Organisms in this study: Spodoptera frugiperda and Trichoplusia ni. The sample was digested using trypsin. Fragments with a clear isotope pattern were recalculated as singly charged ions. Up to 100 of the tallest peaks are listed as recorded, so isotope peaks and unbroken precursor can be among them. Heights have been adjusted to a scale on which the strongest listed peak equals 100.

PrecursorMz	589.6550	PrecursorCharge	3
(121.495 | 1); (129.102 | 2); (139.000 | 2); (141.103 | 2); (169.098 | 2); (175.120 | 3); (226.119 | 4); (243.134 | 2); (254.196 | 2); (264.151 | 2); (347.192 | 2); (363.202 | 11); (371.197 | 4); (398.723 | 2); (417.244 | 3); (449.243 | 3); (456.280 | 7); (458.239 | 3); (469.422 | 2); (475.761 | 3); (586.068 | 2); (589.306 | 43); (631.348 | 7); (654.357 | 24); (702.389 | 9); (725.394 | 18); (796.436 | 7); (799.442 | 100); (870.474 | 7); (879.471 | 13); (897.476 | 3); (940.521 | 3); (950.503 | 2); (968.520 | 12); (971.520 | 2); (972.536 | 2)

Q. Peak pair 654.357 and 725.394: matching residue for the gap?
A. Spacing 71.037 -> alanine (A), residue mass 71.037.

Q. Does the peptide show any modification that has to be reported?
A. No, none.

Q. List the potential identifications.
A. RVDSPVAATAPAAAEGKR
Confidence: 0.99

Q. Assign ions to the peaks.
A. y1 (175.120); y6 (631.348); y7 (702.389); y8 (799.442); y9 (870.474); y10 (971.520); b3 (371.197); b4 (458.239); b6 (654.357); b7 (725.394); b7++ (363.202); b8 (796.436); b8++ (398.723); b9 (897.476); b9++ (449.243); b10 (968.520); b9-H2O (879.471); b10-H2O (950.503); b10-H2O++ (475.761); a10 (940.521); int AP-CO (141.103); int AP (169.098)